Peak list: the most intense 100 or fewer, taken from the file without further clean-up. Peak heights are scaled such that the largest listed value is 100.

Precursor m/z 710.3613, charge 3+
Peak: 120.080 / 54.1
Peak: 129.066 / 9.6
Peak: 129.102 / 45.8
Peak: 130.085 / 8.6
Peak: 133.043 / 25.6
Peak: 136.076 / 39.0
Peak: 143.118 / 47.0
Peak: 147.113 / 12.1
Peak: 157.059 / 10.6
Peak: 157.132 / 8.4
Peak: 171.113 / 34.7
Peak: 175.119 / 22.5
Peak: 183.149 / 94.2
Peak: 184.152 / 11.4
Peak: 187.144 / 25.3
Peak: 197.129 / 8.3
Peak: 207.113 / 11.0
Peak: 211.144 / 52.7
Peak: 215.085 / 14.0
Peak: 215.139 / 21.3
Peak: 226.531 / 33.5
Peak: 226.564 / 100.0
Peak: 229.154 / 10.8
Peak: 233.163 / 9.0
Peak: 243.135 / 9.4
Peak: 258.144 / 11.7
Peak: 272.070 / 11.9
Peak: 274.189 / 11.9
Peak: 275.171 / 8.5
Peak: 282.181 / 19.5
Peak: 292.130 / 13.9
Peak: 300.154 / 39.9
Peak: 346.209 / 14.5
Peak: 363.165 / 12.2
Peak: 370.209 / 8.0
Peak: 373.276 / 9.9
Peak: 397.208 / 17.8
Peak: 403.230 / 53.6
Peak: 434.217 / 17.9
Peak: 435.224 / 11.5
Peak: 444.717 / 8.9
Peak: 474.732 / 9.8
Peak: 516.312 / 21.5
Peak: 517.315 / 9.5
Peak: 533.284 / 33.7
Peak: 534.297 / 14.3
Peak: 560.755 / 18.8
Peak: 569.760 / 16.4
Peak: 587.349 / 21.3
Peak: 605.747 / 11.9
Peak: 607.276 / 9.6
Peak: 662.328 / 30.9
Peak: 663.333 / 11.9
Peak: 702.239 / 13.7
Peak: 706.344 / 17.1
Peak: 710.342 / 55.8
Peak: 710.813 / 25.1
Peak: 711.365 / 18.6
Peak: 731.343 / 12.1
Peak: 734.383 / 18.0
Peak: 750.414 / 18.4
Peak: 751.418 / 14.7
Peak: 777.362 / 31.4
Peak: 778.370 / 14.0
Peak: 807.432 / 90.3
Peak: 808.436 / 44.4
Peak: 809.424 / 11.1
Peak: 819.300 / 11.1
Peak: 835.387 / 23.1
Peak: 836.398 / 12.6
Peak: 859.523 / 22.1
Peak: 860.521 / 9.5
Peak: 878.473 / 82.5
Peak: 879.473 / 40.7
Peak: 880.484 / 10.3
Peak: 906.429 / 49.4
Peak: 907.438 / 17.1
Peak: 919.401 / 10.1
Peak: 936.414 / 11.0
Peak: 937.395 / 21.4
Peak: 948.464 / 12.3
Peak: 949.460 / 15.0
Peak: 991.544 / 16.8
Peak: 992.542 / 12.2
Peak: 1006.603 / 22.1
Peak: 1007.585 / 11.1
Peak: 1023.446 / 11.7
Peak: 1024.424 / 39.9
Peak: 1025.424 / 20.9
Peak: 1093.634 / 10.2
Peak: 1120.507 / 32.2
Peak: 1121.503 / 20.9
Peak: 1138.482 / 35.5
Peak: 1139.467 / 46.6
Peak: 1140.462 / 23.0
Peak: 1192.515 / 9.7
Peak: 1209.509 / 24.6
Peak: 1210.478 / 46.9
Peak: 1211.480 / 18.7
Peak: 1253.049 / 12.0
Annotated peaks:
147.113	y1+
275.171	y2+
346.209	y3+
403.230	y4+
516.312	y5+
587.349	y6+
750.414	y7+
807.432	y8+
878.473	y9+
991.544	y10+
607.276	b6+
706.344	b7+
835.387	b8+
906.429	b9+
569.760	b11++
129.102	y1-H2O+
130.085	y1-NH3+
258.144	y2-NH3+
809.424	y16-H2O++
444.717	b9-H2O++
1120.507	b11-H2O+
560.755	b11-H2O++
292.130	int. AGY
300.154	int. VEA
363.165	int. AGYA
370.209	int. IGAQ
136.076	immonium Y
517.315	y5+ isotope
751.418	y7+ isotope
808.436	y8+ isotope
879.473	y9+ isotope
880.484	y9+ 2nd isotope
907.438	b9+ isotope
992.542	y10+ isotope
1121.503	b11-H2O+ isotope
Proposed sequence: GDPHSIVEAMTIAGYAIGAQK (99%)
PTMs: none
Monoisotopic mass: 2128.0623 Da
Share of listed intensity explained: 37%
Bonds covered: 14 of 20
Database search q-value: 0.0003
Protein: NADH-quinone oxidoreductase subunit NuoF (CBS1_03035, A0ABX5QRD5)
Position in protein: 213-233
Organism: Fervidobacterium changbaicum
Neutral mass: 2128.062 Da

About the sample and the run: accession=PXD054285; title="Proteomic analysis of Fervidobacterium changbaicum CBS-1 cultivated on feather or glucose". Sample from Fervidobacterium changbaicum. Conditions of this sample: strain: CBS-1; genome: CP026721. The digest was prepared with trypsin. The experiment used Orbitrap Exploris 480 as its mass spectrometer.